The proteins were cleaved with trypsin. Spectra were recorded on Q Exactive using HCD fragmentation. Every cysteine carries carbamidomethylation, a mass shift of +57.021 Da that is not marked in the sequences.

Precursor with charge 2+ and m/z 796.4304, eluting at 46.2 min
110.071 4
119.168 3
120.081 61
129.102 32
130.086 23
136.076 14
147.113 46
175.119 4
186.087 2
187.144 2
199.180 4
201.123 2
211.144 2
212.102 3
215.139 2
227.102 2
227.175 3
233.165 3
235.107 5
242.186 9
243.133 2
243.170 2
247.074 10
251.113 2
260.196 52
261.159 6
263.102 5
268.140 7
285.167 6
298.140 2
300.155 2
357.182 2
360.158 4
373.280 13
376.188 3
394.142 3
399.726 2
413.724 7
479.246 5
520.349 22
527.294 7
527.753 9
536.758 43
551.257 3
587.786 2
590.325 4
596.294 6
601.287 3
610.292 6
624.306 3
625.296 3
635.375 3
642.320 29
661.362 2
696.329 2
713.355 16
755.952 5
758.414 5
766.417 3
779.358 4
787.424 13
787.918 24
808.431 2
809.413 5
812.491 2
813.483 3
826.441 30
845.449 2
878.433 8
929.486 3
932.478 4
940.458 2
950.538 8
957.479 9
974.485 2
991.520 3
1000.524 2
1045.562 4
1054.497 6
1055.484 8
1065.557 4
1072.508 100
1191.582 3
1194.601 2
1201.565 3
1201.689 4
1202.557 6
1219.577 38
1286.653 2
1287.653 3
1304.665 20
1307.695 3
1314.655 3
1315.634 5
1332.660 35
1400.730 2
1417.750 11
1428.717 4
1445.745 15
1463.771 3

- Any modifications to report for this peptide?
  No reportable modification.

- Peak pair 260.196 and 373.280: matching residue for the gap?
  Delta = 113.084; match: leucine or isoleucine (L/I) (residue mass 113.084).

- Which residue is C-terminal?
  Lysine, i.e. K.

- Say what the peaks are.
  147.113 y1; 260.196 y2; 373.280 y3; 520.349 y4; 635.375 y5; 766.417 y6; 950.538 y8; 1065.557 y9; 1194.601 y10; 1307.695 y11; 285.167 b2; 527.294 b4; 642.320 b5; 713.355 b6; 357.182 b6^2; 826.441 b7; 413.724 b7^2; 957.479 b8; 479.246 b8^2; 1072.508 b9; 536.758 b9^2; 1219.577 b10; 610.292 b10^2; 1332.660 b11; 1445.745 b12; 129.102 y1-H2O; 130.086 y1-NH3; 242.186 y2-H2O; 243.170 y2-NH3; 268.140 b2-NH3; 624.306 b5-H2O; 625.296 b5-NH3; 696.329 b6-NH3; 808.431 b7-H2O; 809.413 b7-NH3; 940.458 b8-NH3; 1054.497 b9-H2O; 1055.484 b9-NH3; 527.753 b9-H2O^2; 1201.565 b10-H2O; 1202.557 b10-NH3; 601.287 b10-H2O^2; 1314.655 b11-H2O; 1315.634 b11-NH3; 1428.717 b12-NH3; 929.486 a8; 1191.582 a10; 1304.665 a11; 1417.750 a12; 787.424 parent-H2O^2; 787.918 parent-NH3^2; 199.180 int(LL-CO); 215.139 int(IE-CO); 227.175 int(LL); 233.165 int(FL-CO); 235.107 int(DF-CO); 243.133 int(IE); 247.074 int(MD); 261.159 int(FL); 263.102 int(DF); 300.155 int(DAL); 360.158 int(LMD); 376.188 int(DFL); 394.142 int(MDF); 120.081 imm. F

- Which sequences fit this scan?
  1) QRIEDALMDFLLK, 0.99

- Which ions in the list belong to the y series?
  y1, y2, y3, y4, y5, y6, y8, y9, y10 and y11.

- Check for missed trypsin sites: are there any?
  1, located after R2.

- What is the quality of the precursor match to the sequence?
  Using the theoretical m/z of 796.4293, one obtains an error of +1.4 ppm.

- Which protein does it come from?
  DUF1911 domain-containing protein (Cthe_2855, A3DJC5, Acetivibrio thermocellus), residues 130 to 142; it is shared, with other genes numbering 1.